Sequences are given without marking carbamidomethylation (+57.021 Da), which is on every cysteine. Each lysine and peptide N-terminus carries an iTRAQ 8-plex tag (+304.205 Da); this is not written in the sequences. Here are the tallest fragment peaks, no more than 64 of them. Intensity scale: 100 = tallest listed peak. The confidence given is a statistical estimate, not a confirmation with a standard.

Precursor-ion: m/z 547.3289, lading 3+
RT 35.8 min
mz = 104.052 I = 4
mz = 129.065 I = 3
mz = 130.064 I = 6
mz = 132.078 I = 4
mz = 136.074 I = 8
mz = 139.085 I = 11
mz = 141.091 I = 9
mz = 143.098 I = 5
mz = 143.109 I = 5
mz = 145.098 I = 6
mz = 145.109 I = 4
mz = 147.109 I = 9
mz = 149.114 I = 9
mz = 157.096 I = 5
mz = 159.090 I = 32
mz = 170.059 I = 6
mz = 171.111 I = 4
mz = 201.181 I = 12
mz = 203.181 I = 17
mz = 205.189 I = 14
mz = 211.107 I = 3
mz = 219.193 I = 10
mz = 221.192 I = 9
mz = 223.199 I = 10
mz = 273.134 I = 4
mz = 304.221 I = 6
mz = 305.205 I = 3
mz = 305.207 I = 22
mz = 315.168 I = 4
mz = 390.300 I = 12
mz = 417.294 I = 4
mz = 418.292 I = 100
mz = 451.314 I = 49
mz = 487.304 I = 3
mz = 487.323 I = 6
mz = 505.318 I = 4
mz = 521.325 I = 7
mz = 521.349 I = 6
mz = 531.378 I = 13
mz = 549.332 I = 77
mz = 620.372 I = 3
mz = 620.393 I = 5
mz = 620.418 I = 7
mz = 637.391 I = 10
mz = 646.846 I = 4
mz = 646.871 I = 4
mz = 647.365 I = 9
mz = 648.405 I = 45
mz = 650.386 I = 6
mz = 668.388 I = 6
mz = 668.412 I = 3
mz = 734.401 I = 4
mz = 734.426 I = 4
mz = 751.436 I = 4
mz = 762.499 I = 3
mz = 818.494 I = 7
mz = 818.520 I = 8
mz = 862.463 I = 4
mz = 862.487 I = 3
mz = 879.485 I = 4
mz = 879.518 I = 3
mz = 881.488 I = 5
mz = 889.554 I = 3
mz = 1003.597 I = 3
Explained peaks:
| m/z | ion |
|---|---|
| 418.292 | b1 |
| 549.332 | b2 |
| 451.314 | y1 |
| 648.405 | b3 |
| 159.090 | immonium W |
| 390.300 | a1 |
| 637.391 | y2 |
| 818.520 | b5 |
| 620.418 | a3 |
| 521.349 | a2 |
| 862.463 | y5-NH3 |
| 734.426 | y3-NH3 |
| 104.052 | immonium M |
| 171.111 | int(LG) |
| 879.485 | y5 |
| 751.436 | y3 |
| 1003.597 | b7 |
| 889.554 | b6 |
| 129.065 | int(GA) |
| 620.372 | y2-NH3 |
Candidate peptides:
  IMVLGANWK (very high)
PTMs: only the fixed ones
Formula: C62[13C]14H126N18[15N]2O17S
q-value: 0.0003
Source protein: SEC14 like lipid binding 2 (SEC14L2, A0ABI7YFI6)

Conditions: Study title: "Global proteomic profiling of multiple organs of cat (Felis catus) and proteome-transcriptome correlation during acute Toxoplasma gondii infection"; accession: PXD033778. The biological material was derived from Felis catus. Sample conditions: time: 7 days post-infection. Digestion was done with trypsin. Run on TripleTOF 5600.